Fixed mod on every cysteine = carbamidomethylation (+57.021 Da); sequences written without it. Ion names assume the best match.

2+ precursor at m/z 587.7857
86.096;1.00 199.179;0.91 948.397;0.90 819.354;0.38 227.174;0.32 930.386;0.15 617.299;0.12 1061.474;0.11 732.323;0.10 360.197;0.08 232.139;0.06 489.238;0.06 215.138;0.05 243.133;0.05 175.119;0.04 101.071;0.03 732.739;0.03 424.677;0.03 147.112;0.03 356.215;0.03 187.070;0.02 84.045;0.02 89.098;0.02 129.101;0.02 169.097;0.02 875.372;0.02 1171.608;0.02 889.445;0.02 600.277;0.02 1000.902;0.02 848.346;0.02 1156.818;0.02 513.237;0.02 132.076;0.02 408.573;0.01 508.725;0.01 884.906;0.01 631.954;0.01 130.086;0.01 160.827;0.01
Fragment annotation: y1 +R (175.119); y2 +G (232.139); y3 +Q (360.197); y4 +E (489.238); y5 +Q (617.299); y6 +D (732.323); y7 +S (819.354); y8 +E (948.397); y9 +I (1061.474); b2 +II (227.174); b3 +E (356.215); y8-H2O (930.386); a2 (199.179); int(IE-CO) (215.138); int(IE) (243.133); imm(E-H2O) (84.045); imm(L/I) (86.096); imm(Q) (101.071)
Ranking:
1. IIESDQEQGR 99%
Precursor mass error: -4.9 ppm; Protein: Secernin-1 (SCRN1, Q12765); Residues: 357-366; Precursor neutral mass: 1173.557 Da; Order taken from the database: none

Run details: The sample was prepared from Homo sapiens. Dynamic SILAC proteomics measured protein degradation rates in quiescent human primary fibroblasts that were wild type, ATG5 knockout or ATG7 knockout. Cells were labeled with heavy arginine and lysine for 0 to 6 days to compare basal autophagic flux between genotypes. Conditions of this sample: strain: HCA2-hTert; material: primary fibroblasts; genotype: ATG7 knockout; treatment: heavy SILAC labeling (13C6 Arg, 13C6 Lys); time: 2 days of labeling; medium: SILAC MEM with 15% dialyzed FBS; setting: confluent quiescent culture. The fragments were produced by HCD.